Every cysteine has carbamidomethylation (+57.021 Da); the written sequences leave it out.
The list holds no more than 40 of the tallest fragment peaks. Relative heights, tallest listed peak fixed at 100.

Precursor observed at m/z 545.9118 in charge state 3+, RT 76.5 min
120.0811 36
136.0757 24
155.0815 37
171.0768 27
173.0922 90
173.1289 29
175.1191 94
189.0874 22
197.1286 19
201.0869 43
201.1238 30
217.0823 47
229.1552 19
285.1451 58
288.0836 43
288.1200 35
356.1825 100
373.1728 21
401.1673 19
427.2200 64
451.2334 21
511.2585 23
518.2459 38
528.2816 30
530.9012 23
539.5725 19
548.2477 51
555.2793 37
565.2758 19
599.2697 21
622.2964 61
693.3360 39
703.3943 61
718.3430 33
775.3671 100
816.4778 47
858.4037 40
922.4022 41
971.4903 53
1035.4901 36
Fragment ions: 175.1191: y(1) | 555.2793: y(4) | 718.3430: y(5) | 775.3671: y(6) | 922.4022: y(7) | 1035.4901: y(8) | 518.2459: y(8)++ | 201.0869: b(2) | 858.4037: y(7)-CH4SO | 971.4903: y(8)-CH4SO | 173.0922: a(2) | 288.1200: a(3) | 288.0836: internal DDG | 401.1673: internal DDGI | 136.0757: imm. Y
Potential peptides:
- AEDDGILM[Oxidation]GYGWHR (confidence 99%)
Chemical formula: C71H102N20O23S | Theoretical neutral mass: 1634.7147 Da | Precursor mass error: -0.7 ppm | Intensity explained: 44% | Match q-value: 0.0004 | Protein: Carotenoid cleavage oxygenase (Rv0654, P9WPR5) | Location: 449-462 | Species: Mycobacterium tuberculosis | Observed mass: 1634.714 Da | Order not fixed by the main ion series: A1-E2, D3-I6, G11-H13

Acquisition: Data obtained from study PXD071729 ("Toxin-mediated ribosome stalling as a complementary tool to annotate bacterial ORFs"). Organism(s): Mycobacterium tuberculosis H37Rv. Protease: trypsin. Tandem mass spectra were obtained on Orbitrap Eclipse.